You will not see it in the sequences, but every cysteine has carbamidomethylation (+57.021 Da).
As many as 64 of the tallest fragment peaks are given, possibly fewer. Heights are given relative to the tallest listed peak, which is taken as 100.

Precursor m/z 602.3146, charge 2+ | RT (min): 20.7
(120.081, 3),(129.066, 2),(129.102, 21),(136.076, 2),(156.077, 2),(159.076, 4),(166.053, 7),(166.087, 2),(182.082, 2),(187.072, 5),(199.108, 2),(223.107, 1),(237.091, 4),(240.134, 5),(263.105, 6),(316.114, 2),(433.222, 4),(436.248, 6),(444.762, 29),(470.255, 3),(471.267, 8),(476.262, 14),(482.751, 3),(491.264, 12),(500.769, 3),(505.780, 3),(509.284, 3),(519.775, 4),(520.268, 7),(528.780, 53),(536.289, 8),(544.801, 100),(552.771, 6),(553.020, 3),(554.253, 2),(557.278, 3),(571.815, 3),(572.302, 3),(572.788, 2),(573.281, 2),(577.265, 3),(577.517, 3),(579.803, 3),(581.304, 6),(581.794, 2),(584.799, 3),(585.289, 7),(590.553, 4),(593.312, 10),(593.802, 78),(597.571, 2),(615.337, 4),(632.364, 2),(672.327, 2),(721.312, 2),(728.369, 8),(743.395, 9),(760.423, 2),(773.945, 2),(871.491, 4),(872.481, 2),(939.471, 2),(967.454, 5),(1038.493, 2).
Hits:
- DAEKQRPRGF | 99%
Modified residues: none; Formula: C51H82N18O16; Theoretical neutral mass: 1202.6156 Da; Cleavages seen: 8 of 9; Source protein: DAZ-associated protein 1 (DAZAP1, Q96EP5); Residues: 147-156; Precursor neutral mass: 1202.615 Da
Peak identities:
mz,ion
544.801,y9^2
593.802,precursor-NH3^2
444.762,y7^2
476.262,y4
491.264,b8^2
593.312,precursor-H2O^2
743.395,y6-NH3
728.369,b6
536.289,y9-NH3^2
436.248,y7-NH3^2
187.072,b2
519.775,b9^2
615.337,y5-NH3
871.491,y7-NH3
159.076,a2
500.769,y8-NH3^2
120.081,imm. F
509.284,y8^2
482.751,b8-NH3^2
166.087,y1
554.253,b5-H2O
316.114,b3
632.364,y5
760.423,y6
223.107,y2

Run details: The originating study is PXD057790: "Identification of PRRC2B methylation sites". The sample was sourced from Homo sapiens. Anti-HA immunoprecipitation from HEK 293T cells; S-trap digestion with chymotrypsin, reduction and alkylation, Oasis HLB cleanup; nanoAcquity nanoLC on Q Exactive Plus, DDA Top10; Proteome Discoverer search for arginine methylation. The sample: strain: HEK 293T; extract: chymotrypsin digest. Peptides were produced with chymotrypsin as the protease. Tandem mass spectra were obtained by HCD.